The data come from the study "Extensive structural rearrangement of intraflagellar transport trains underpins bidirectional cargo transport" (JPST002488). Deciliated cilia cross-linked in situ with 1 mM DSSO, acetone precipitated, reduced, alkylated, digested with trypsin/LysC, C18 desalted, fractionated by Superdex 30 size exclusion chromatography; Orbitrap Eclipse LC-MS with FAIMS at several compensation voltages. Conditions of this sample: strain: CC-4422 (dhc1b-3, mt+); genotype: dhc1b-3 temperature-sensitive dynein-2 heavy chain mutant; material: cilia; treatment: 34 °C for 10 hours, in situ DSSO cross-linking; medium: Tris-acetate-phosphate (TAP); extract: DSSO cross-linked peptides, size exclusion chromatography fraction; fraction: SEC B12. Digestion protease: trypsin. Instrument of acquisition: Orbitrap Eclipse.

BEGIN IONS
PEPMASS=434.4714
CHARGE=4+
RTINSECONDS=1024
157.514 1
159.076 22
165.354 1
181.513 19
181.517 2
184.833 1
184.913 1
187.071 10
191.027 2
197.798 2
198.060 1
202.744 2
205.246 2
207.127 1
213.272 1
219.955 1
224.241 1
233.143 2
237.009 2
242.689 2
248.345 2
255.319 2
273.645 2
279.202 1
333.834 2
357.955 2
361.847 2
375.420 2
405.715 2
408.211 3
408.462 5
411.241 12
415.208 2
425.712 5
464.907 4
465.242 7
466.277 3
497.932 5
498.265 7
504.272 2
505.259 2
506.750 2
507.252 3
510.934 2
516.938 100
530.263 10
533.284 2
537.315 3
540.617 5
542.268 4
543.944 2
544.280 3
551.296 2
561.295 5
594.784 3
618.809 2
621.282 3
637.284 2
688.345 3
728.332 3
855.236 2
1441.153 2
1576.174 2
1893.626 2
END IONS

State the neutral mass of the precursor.
M = (m/z − 1.00728) × 4 = 1733.856 Da.

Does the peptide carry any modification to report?
No modification to report.

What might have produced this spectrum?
{"DAGVRDGGGEAGRAPPPR": "99%"}

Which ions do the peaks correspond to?
466.28 -> y(4); 537.32 -> y(5); 411.24 -> y(8)^2; 504.27 -> y(10)^2; 561.30 -> y(12)^2; 618.81 -> y(13)^2; 464.91 -> y(14)^3; 497.93 -> y(15)^3; 516.94 -> y(16)^3; 540.62 -> y(17)^3; 405.72 -> y(17)^4; 187.07 -> b(2); 728.33 -> b(8); 688.35 -> y(14)-NH3^2; 159.08 -> a(2); 465.24 -> y(14)^3+i; 498.27 -> y(15)^3+i